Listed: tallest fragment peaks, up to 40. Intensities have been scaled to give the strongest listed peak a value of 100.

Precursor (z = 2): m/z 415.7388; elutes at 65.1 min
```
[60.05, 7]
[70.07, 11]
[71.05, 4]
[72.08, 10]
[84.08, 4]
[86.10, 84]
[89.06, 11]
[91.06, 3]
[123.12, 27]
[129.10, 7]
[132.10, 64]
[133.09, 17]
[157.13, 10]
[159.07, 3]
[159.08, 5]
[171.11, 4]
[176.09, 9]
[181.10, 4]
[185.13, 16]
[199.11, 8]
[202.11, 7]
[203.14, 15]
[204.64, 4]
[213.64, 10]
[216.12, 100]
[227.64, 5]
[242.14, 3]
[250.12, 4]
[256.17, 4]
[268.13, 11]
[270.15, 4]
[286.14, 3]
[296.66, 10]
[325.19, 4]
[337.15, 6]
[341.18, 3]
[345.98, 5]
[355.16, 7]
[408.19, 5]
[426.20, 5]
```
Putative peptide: IAAPTSSAL [high]
Modifications: none | Formula: C36H63N9O13 | Intensity explained: 45% | Bonds covered: 4 of 8 | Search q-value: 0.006 | Protein match: Eukaryotic translation initiation factor 4 gamma 3 (EIF4G3, O43432) | Protein positions: 279-287 | Organism: Homo sapiens | Order taken from the database: I1-A2, P4-S7
Labelled peaks: 60.05 (S immonium); 70.07 (P immonium); 86.10 (L/I immonium); 132.10 (y1); 157.13 (a2); 185.13 (b2); 203.14 (y2); 256.17 (b3); 268.13 (int(PTS-H2O)); 270.15 (int(APT)); 286.14 (int(PTS)); 341.18 (int(AAPT))

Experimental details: The biological source of the sample is Homo sapiens. Conditions of this sample: strain: HAP1; material: cultured cells; extract: HLA class I immunopeptides (W6/32 immunoprecipitation). The peptides were measured without protease digestion. How were the spectra acquired? On Q Exactive HF, using HCD.